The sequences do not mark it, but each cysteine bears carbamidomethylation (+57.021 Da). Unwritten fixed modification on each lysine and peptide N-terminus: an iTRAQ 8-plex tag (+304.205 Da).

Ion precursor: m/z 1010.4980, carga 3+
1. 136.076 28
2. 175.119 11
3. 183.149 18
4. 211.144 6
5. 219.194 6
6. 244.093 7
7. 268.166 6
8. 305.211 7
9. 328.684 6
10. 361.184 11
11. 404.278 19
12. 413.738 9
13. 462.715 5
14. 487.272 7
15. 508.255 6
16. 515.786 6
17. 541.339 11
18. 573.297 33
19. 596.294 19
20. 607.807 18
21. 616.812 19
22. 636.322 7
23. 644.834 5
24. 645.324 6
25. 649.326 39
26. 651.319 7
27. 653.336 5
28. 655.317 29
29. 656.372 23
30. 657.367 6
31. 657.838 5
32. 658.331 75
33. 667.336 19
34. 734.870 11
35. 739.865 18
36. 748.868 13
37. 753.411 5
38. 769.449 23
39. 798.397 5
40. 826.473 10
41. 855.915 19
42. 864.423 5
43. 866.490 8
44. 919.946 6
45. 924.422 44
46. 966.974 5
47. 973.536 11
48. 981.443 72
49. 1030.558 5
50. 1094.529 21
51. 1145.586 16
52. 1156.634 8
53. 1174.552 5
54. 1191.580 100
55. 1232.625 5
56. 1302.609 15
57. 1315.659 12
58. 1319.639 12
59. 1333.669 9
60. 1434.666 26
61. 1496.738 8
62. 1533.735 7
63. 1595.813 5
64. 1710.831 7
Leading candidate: VHDIGFGDSTYVDQPLGPGDFFGER
Probability: 0.99
PTMs: only the fixed ones; Backbone bonds with an ion: 21 of 24; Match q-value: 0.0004; Source protein: cGMP-dependent protein kinase (PHATRDRAFT_3120, B7FQ87); Residues: 183-207; Measured neutral mass: 3028.472 Da; Order taken from the database: P18-D20, G23-E24
Peak labels: immonium Y at 136.076 | y1 at 175.119 | internal-PL-CO at 183.149 | internal-PL at 211.144 | internal-DQ at 244.093 | internal-PLG at 268.166 | cleaved tag at 305.211 | b3++ at 328.684 | y3 at 361.184 | b1 at 404.278 | b5++ at 413.738 | y8++ at 462.715 | b6++ at 487.272 | y4 at 508.255 | b7++ at 515.786 | b2 at 541.339 | b8++ at 573.297 | y11++ at 596.294 | b9-H2O++ at 607.807 | b9++ at 616.812 | y12-H2O++ at 651.319 | y5 at 655.317 | b3 at 656.372 | b10-H2O++ at 658.331 | b10++ at 667.336 | b11-H2O++ at 739.865 | b11++ at 748.868 | b4 at 769.449 | b12++ at 798.397 | b5 at 826.473 | b13++ at 855.915 | b14++ at 919.946 | y8 at 924.422 | b6 at 973.536 | y9 at 981.443 | b7 at 1030.558 | y10 at 1094.529 | b8 at 1145.586 | y11-NH3 at 1174.552 | y11 at 1191.580 | b9 at 1232.625 | y12-NH3 at 1302.609 | b10-H2O at 1315.659 | y12 at 1319.639 | b10 at 1333.669 | y13 at 1434.666 | b11 at 1496.738 | y14 at 1533.735 | b12 at 1595.813 | b13 at 1710.831

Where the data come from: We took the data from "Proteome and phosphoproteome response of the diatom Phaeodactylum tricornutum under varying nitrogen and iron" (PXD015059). Taxon: Phaeodactylum tricornutum. The sample: material: cells. Protease for the digest: trypsin. Recorded on LTQ Orbitrap Velos.